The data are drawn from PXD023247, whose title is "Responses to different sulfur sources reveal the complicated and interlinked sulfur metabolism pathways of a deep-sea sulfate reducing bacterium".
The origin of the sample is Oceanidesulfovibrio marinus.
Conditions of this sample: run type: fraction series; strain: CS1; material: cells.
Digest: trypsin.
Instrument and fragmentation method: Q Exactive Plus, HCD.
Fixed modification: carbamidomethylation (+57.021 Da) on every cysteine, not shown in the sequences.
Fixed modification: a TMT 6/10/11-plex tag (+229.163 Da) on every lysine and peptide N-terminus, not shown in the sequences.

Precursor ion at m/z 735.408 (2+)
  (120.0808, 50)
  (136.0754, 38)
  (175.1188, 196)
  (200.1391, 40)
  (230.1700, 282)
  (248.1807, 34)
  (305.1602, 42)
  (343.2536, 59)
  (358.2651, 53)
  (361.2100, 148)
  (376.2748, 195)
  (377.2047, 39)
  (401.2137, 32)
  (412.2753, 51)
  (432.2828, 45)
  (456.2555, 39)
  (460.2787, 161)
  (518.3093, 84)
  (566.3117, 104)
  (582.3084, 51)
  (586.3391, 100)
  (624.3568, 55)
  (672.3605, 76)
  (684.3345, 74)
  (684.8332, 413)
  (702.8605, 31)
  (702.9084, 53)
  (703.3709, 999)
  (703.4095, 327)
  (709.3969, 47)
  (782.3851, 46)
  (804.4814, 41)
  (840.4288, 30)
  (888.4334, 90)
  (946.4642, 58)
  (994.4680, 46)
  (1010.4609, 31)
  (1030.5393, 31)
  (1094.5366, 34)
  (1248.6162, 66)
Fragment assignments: y1 +K = 376.27 | b1 +L = 343.25 | b3 +QD = 586.34 | b7 = 1094.54 | y1-H2O = 358.27 | b7-CH4SO = 1030.54 | precursor-CH4SO 2+ = 703.41 | imm F = 120.08 | tag ion = 230.17
Shortlist:
#1 LQDVFM(ox)DK [90%]
Modified residues: oxidation on M6; Calculated mass: 1468.8001 Da; Backbone bonds with an ion: 3 of 7; Neutral mass: 1468.801 Da; Stretches of unproven order: Q2-D3, V4-D7